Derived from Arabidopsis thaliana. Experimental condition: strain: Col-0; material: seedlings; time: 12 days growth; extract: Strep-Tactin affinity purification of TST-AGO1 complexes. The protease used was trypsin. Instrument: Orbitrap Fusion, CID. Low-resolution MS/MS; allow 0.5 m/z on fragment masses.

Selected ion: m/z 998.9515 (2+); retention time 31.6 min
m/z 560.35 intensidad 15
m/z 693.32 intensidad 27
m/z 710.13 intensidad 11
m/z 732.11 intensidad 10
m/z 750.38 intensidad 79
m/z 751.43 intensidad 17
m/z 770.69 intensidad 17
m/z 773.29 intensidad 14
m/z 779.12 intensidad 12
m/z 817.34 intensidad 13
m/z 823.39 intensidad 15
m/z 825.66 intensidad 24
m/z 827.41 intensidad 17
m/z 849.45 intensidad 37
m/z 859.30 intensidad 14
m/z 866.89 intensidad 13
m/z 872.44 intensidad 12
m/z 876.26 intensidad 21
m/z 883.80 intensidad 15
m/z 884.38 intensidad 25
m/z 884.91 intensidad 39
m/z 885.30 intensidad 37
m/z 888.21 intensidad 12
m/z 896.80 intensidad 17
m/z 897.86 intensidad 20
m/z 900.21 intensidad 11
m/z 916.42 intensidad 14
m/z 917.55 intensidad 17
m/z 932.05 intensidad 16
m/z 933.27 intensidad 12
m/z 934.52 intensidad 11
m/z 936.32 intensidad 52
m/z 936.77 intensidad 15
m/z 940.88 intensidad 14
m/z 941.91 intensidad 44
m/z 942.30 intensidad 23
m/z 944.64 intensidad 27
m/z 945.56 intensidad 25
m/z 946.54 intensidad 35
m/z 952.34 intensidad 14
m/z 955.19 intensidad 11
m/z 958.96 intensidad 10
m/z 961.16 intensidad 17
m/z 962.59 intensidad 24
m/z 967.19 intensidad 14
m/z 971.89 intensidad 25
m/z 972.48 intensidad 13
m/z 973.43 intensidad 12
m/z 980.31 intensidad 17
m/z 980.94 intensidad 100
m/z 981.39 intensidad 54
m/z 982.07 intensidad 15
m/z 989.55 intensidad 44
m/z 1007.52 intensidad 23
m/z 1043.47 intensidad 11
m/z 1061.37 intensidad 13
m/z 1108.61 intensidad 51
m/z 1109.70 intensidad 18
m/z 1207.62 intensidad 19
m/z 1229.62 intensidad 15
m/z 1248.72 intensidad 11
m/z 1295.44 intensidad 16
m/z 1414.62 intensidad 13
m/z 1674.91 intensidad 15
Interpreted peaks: 693.32 is y8, 750.38 is y9, 751.43 is y9 iso1, 773.29 is b7-NH3, 849.45 is y10, 872.44 is b8-NH3, 936.32 is y11, 972.48 is b9-H2O, 1007.52 is y12, 1043.47 is b10-H2O, 1061.37 is b10, 1108.61 is y13, 1109.70 is y13 iso1, 1207.62 is y14, 1229.62 is b12-H2O
Peptide: M(ox)VGENNEVTASVGGGSSGNSK
Conf.: high
Competing matches: nothing close
PTMs: oxidation on M1
Chemical formula: C77H129N25O35S
Precursor mass error: +4.0 ppm
Share of listed intensity explained: 28%
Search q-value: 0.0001
Precursor neutral mass: 1995.888 Da
Order not shown by the fragments: M1-E7, G14-K21